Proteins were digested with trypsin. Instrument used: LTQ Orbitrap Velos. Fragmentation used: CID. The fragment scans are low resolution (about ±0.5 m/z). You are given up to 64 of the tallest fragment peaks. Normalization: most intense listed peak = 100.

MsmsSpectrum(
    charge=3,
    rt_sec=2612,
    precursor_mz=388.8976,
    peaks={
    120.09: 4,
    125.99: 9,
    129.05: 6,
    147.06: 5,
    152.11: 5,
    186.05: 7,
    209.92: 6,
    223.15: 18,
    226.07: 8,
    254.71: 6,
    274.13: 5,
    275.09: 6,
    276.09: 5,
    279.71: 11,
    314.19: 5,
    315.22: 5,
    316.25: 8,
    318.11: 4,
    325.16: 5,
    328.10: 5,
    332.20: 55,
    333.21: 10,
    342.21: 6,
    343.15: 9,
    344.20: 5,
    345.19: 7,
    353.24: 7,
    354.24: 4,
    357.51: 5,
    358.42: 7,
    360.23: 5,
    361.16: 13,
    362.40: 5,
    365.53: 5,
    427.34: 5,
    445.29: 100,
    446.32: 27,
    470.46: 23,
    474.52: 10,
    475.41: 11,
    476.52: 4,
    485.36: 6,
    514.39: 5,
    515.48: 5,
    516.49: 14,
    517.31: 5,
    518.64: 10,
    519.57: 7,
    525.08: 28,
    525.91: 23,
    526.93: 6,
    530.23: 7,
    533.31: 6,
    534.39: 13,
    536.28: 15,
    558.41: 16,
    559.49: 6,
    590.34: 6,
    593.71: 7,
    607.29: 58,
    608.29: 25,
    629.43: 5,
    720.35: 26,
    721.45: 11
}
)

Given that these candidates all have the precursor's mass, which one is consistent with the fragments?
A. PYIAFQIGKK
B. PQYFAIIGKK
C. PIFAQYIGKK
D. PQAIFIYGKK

PQYFAIIGKK, candidate B. b and y ions matched in the spectrum: 8 for A, 15 for B, 9 for C and 7 for D.

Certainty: 99%
Interpreted peaks:
120.09	immonium F
147.06	y1
223.15	y4(2+)
226.07	b2
275.09	y2
279.71	y5(2+)
332.20	y3
361.16	a3 or b6(2+)
445.29	y4
446.32	y4 13C
470.46	y8(2+)
534.39	y9(2+)
536.28	b4
558.41	y5
559.49	y5 13C
607.29	b5
608.29	b5 13C
629.43	y6
720.35	b6
721.45	b6 13C